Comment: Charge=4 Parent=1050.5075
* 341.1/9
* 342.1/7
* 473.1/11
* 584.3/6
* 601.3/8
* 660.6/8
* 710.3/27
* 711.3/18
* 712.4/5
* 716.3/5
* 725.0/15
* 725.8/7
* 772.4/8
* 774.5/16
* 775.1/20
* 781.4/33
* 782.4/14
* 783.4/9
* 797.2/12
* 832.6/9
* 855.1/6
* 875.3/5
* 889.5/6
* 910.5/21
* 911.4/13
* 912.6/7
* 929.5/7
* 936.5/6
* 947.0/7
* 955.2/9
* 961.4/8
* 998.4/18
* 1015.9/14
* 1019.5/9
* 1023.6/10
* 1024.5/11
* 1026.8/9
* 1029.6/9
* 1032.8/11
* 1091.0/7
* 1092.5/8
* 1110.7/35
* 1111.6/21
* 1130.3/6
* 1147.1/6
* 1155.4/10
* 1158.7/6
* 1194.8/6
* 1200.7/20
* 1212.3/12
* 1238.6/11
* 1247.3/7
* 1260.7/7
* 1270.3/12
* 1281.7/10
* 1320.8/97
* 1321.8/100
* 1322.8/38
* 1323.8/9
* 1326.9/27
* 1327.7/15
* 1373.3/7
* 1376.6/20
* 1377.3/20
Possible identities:
1. NPFNKPNIETGENHN[+0.9840]GQSISNENDVKPISIEAPQFYR (prob. 40%)
2. NPFNKPNIETGENHNGQSISNEN[+0.9840]DVKPISIEAPQFYR (prob. 15%)
3. NPFNKPNIETGEN[+0.9840]HNGQSISNENDVKPISIEAPQFYR (prob. 10%)
4. NPFNKPNIETGENHNGQ[+0.9840]SISNENDVKPISIEAPQFYR (prob. 10%)
The doubt is over which residue is modified.
Neutral mass: 4198.001 Da
Matched peaks, assuming the first:
m/z 341.1: b3-H2O
m/z 473.1: b4
m/z 584.3: b5-NH3
m/z 601.3: b5
m/z 710.3: y5
m/z 725.0: y12²⁺
m/z 774.5: y13²⁺
m/z 781.4: y6
m/z 782.4: y6 isotope
m/z 797.2: b14²⁺
m/z 910.5: y7
m/z 911.4: y7 isotope
m/z 947.0: b17²⁺
m/z 1015.9: y27³⁺
m/z 1023.6: y8
m/z 1092.5: y29³⁺ or y9-H2O
m/z 1110.7: y9 or y19²⁺
m/z 1155.4: b10
m/z 1212.3: b22²⁺
m/z 1320.8: y11
m/z 1321.8: y11 isotope
m/z 1326.9: b24²⁺
m/z 1376.6: b25²⁺

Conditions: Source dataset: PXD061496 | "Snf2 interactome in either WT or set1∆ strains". Biological source: Saccharomyces cerevisiae. Conditions of this sample: material: Snf2-GFP affinity purification; extract: GFP nanobody pull-down, in-gel trypsin digest. The protein sample was treated with trypsin for digestion. Measured on Orbitrap Fusion. Expect fragment mass errors of up to 0.5 m/z.